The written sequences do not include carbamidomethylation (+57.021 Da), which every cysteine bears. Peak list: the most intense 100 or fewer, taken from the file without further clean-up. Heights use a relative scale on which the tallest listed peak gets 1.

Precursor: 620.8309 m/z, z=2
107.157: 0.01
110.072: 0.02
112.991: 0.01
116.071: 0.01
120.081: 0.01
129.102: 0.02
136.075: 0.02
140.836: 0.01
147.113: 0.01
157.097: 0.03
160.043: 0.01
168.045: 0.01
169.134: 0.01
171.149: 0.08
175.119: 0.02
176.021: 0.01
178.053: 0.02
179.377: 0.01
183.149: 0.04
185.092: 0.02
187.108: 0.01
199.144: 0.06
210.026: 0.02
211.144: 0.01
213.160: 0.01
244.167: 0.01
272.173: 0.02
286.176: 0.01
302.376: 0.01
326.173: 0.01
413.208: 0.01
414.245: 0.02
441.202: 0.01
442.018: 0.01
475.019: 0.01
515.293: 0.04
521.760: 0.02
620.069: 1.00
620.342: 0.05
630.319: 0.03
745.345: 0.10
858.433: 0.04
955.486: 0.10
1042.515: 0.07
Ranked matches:
- VVSPIDDTPAAR (99%)
Modified residues: none
Bond coverage: 8 of 11
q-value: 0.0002
Precursor neutral mass: 1239.647 Da
Stretches of unproven order: P9-A11
Ion assignments:
  175.119 y1
  414.245 y4
  515.293 y5
  630.319 y6
  745.345 y7
  858.433 y8
  955.486 y9
  1042.515 y10
  521.760 y10²⁺
  199.144 b2
  286.176 b3
  171.149 a2
  157.097 int. SP-CO
  183.149 int. PI-CO
  185.092 int. SP
  187.108 int. VS
  211.144 int. PI
  326.173 int. PID

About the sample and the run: Proteins were cut into peptides with trypsin. MS used: Orbitrap Fusion. Fragment m/z values are singly charged equivalents where a charge could be assigned, and as recorded otherwise.